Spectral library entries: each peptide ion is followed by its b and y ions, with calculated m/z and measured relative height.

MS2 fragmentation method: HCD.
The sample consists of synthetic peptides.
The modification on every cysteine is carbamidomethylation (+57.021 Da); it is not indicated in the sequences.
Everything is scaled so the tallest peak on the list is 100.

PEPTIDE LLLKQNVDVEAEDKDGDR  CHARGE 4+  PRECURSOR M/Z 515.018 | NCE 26
(175.119, 5) y1
(227.175, 28) b2
(295.648, 2) y5²⁺
(340.259, 3) b3
(347.167, 4) y3
(353.162, 4) y6²⁺
(355.732, 3) b6²⁺
(378.507, 1) y10³⁺
(405.266, 2) b7²⁺
(417.683, 2) y7²⁺
(449.872, 2) y12³⁺
(453.202, 14) y8²⁺
(462.194, 3) y4
(462.779, 4) b8²⁺
(517.723, 24) y9²⁺
(567.257, 29) y10²⁺
(573.271, 22) y15³⁺
(590.289, 4) y5
(610.966, 100) y16³⁺
(624.771, 70) y11²⁺
(648.660, 25) y17³⁺
(674.305, 31) y12²⁺
(705.316, 5) y6
(710.456, 8) b6
(834.359, 4) y7
(859.403, 5) y15²⁺
(905.396, 3) y8
(924.551, 2) b8
(1034.438, 2) y9

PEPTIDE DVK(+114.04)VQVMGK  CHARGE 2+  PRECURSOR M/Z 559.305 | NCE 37
(147.113, 28) y1
(204.134, 79) y2
(215.103, 14) b2
(335.175, 88) y3
(434.243, 54) y4
(452.258, 13) y7²⁺
(457.241, 37) b3
(556.309, 8) b4
(562.302, 52) y5
(661.370, 100) y6
(684.367, 5) b5
(903.508, 43) y7

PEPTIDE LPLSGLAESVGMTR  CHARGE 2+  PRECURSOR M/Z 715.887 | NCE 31
(175.119, 5) y1
(211.144, 54) b2
(276.167, 4) y2
(324.228, 11) b3
(407.207, 2) y3
(411.260, 9) b4
(464.229, 13) y4
(468.282, 12) b5
(563.297, 6) y5
(581.366, 5) b6
(610.819, 2) y12²⁺
(650.329, 34) y6
(652.403, 2) b7
(659.345, 65) y13²⁺
(779.372, 29) y7
(781.445, 2) b8
(850.409, 61) y8
(963.493, 22) y9
(967.546, 1) b10
(1020.514, 47) y10
(1107.546, 100) y11
(1220.630, 45) y12
(1317.683, 9) y13

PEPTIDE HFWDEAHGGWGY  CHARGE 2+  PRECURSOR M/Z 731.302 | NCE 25
(182.081, 8) y1
(239.103, 3) y2
(285.135, 100) b2
(425.182, 9) y3
(462.193, 7) b7²⁺
(471.214, 10) b3
(482.203, 2) y4
(490.704, 6) b8²⁺
(519.215, 27) b9²⁺
(539.225, 9) y5
(586.241, 13) b4
(612.255, 52) b10²⁺
(640.765, 51) b11²⁺
(662.773, 6) y11²⁺
(676.284, 20) y6
(715.283, 9) b5
(747.321, 10) y7
(786.321, 19) b6
(876.363, 13) y8
(923.379, 24) b7
(980.401, 7) b8
(991.390, 20) y9
(1037.422, 12) b9
(1177.470, 89) y10
(1324.538, 41) y11

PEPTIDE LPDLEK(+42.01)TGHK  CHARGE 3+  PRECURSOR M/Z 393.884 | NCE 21
(147.113, 2) y1
(211.144, 1) b2
(306.677, 1) y5²⁺
(326.171, 2) b3
(341.193, 2) y3
(427.740, 3) y7²⁺
(442.241, 4) y4
(485.254, 15) y8²⁺
(533.780, 100) y9²⁺
(612.346, 3) y5
(741.389, 3) y6
(854.473, 3) y7
(969.500, 2) y8

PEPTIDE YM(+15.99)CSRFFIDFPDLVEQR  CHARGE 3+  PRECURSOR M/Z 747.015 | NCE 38
(175.119, 31) y1
(303.178, 61) y2
(311.106, 10) b2
(357.639, 7) b5²⁺
(428.730, 12) y7²⁺
(431.173, 4) b6²⁺
(432.220, 22) y3
(471.137, 1) b3
(504.707, 3) b7²⁺
(531.289, 33) y4
(618.762, 2) b9²⁺
(644.373, 100) y5
(714.270, 9) b5
(759.400, 61) y6
(798.336, 2) b12²⁺
(856.452, 96) y7
(861.338, 9) b6
(884.954, 2) y14²⁺
(964.970, 7) y15²⁺
(1003.521, 25) y8
(1008.407, 11) b7
(1118.548, 14) y9
(1121.491, 1) b8
(1231.632, 3) y10
(1236.518, 19) b9
(1383.586, 2) b10

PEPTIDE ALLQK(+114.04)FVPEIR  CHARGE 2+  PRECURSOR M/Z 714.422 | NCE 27
(175.119, 10) y1
(185.128, 13) b2
(288.203, 14) y2
(298.213, 8) b3
(417.246, 3) y3
(426.271, 6) b4
(501.790, 6) y7²⁺
(514.298, 100) y4
(565.819, 19) y8²⁺
(613.367, 24) y5
(622.362, 36) y9²⁺
(668.409, 14) b5
(678.904, 2) y10²⁺
(760.435, 45) y6
(815.477, 8) b6
(914.546, 35) b7
(1002.573, 32) y7
(1130.632, 15) y8
(1140.641, 3) b9
(1243.716, 5) y9
(1253.725, 3) b10

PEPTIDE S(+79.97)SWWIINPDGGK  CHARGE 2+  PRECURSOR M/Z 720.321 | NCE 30
(147.113, 3) y1
(261.156, 10) y3
(376.183, 2) y4
(441.117, 41) b3
(473.235, 36) y5
(500.267, 3) y9²⁺
(587.278, 41) y6
(593.306, 4) y10²⁺
(627.196, 10) b4
(700.362, 59) y7
(740.280, 2) b5
(813.446, 63) y8
(999.526, 100) y9

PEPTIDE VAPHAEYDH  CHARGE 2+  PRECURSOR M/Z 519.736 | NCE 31
(156.077, 20) y1
(171.113, 7) b2
(271.104, 5) y2
(386.156, 49) y6²⁺
(405.224, 1) b4
(434.167, 4) y3
(434.683, 100) y7²⁺
(470.201, 14) y8²⁺
(476.262, 1) b5
(563.210, 5) y4
(634.247, 27) y5
(771.306, 12) y6
(868.358, 14) y7
(883.394, 2) b8

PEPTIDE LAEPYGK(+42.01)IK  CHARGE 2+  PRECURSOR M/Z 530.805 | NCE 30
(147.113, 5) y1
(185.128, 60) b2
(260.197, 6) y2
(314.171, 14) b3
(325.697, 8) y5²⁺
(374.224, 38) y6²⁺
(430.302, 3) y3
(438.745, 1) y7²⁺
(487.324, 20) y4
(650.387, 16) y5
(747.440, 100) y6
(801.414, 1) b7
(876.483, 19) y7
(947.520, 13) y8

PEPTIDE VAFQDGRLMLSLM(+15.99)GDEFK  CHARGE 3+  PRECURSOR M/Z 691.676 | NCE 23
(171.113, 29) b2
(294.181, 10) y2
(318.181, 10) b3
(428.199, 10) y7²⁺
(444.240, 14) b8²⁺
(471.715, 10) y8²⁺
(509.761, 14) b9²⁺
(528.258, 14) y9²⁺
(561.267, 10) b5
(566.303, 14) b10²⁺
(595.272, 19) y5
(609.819, 14) b11²⁺
(739.878, 10) b13²⁺
(742.308, 24) y6
(756.881, 19) y13²⁺
(814.395, 38) y14²⁺
(855.392, 14) y7
(878.424, 52) y15²⁺
(887.473, 14) b8
(942.424, 38) y8
(951.958, 100) y16²⁺
(987.477, 43) y17²⁺
(1018.514, 19) b9
(1055.508, 19) y9
(1131.598, 10) b10

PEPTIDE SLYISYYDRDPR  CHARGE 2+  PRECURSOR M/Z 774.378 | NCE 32
(175.119, 15) y1
(201.123, 3) b2
(272.172, 100) y2
(364.187, 5) b3
(543.300, 3) y4
(1276.584, 46) b10

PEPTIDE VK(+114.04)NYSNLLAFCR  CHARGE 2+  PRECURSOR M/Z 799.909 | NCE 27
(175.119, 7) y1
(335.150, 14) y2
(342.214, 19) b2
(456.257, 16) b3
(482.218, 26) y3
(553.255, 39) y4
(619.320, 11) b4
(666.339, 26) y5
(706.352, 4) b5
(750.375, 24) y11²⁺
(779.423, 14) y6
(820.395, 3) b6
(893.466, 15) y7
(933.479, 8) b7
(980.498, 48) y8
(1046.563, 12) b8
(1117.600, 8) b9
(1143.562, 35) y9
(1257.604, 100) y10
(1264.668, 4) b10